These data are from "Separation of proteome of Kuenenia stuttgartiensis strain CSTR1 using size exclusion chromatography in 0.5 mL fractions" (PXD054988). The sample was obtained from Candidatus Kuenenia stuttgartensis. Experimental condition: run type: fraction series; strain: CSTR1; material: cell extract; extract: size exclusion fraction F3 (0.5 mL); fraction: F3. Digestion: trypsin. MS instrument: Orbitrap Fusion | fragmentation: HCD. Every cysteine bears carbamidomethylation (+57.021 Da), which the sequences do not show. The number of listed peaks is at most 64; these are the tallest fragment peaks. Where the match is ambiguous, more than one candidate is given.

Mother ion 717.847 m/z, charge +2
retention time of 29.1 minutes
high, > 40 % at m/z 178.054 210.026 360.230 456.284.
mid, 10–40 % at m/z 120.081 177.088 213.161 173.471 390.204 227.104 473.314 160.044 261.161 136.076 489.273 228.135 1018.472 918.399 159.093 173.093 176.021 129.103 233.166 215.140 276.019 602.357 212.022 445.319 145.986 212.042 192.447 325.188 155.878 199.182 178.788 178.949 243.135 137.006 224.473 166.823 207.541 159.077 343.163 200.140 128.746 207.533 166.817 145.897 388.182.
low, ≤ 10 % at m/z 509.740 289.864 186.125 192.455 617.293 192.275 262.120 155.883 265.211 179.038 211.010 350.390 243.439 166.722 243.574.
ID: TASQTQWDLNLTG - moderate, 80%
Neutral mass: 1433.679 Da
Peak identities: 177.088 = y_2; 173.093 = b_2; 388.182 = b_4; 617.293 = b_6; 918.399 = b_8; 159.077 = y_2-18; 159.093 = immonium W